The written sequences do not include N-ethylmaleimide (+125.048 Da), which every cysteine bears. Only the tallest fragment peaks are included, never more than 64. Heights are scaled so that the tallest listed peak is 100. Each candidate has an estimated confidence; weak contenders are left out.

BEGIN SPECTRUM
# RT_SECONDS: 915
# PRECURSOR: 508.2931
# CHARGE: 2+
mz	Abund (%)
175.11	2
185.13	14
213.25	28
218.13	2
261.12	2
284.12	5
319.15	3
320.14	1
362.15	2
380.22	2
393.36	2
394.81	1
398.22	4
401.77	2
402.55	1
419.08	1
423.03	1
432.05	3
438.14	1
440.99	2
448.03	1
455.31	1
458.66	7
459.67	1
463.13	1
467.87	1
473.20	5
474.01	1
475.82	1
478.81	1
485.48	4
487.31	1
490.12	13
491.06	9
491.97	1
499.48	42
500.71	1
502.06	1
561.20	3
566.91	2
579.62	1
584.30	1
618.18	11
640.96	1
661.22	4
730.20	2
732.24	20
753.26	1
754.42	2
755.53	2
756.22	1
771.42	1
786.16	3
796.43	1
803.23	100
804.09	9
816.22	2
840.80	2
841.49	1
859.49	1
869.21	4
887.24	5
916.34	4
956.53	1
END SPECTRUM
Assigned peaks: 218.13 = y2 | 319.15 = y3 | 432.05 = y4 | 561.20 = y5 | 618.18 = y6 | 732.24 = y7 | 803.23 = y8 | 916.34 = y9 | 458.66 = y9^2 | 213.25 = b2 | 284.12 = b3 | 398.22 = b4 | 869.21 = b9 | 786.16 = y8-17 | 185.13 = a2 | 499.48 = precursor-18^2 | 804.09 = y8+i
Top candidate: VLANGELTAK (99%)
Modified residues: none; Elemental formula: C44H78N12O15; Theoretical neutral mass: 1014.5710 Da; Mass error: +0.7 ppm; Intensity explained: 72%; Neutral mass: 1014.572 Da

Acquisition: Peptides were generated by digestion with trypsin. These are CID spectra acquired on Orbitrap Fusion Lumos. Fragments were measured at unit resolution, so match them within 0.5 m/z.